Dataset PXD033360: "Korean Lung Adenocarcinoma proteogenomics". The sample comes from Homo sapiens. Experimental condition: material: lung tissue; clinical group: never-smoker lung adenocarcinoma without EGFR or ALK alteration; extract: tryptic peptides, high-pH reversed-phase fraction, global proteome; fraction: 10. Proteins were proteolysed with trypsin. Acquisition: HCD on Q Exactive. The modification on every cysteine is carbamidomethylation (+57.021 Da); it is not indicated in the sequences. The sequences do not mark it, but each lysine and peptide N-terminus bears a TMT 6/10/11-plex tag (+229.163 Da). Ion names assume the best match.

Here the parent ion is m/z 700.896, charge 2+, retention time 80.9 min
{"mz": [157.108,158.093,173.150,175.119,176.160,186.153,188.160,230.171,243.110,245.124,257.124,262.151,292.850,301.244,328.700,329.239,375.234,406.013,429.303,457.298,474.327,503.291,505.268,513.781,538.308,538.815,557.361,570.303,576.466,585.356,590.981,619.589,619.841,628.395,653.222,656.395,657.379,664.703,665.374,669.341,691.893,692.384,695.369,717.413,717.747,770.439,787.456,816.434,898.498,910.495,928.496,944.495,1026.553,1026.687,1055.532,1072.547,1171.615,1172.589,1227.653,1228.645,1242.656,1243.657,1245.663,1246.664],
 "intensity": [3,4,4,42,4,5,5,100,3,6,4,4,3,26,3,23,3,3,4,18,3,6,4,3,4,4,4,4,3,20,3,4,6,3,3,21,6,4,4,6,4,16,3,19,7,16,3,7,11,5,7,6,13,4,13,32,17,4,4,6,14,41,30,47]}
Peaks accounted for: 175.12 [y1], 262.15 [y2], 375.23 [y3], 503.29 [y4], 816.43 [y7], 944.50 [y8], 1072.55 [y9], 329.24 [b1], 457.30 [b2], 585.36 [b3], 656.40 [b4], 770.44 [b5], 898.50 [b6], 1026.55 [b7], 157.11 [y1-H2O], 158.09 [y1-NH3], 245.12 [y2-NH3], 1055.53 [y9-NH3], 301.24 [a1], 429.30 [a2], 557.36 [a3], 628.40 [a4], 691.89 [precursor-H2O^2], 692.38 [precursor-NH3^2], 243.11 [int NQ], 257.12 [int QQ], 230.17 [whole tag]
Putative peptide: VQQANQQLSR, 0.99
Mods: only the fixed ones
Molecular formula: C55[13C]4H102N19[15N]O19
Intensity explained: 58%
Bond coverage: 9 of 9
Protein match: Syntaxin-7 (STX7, O15400)
Protein positions: 217-226
Protein's organism: Homo sapiens
Observed mass: 1399.777 Da
Stretches of unproven order: none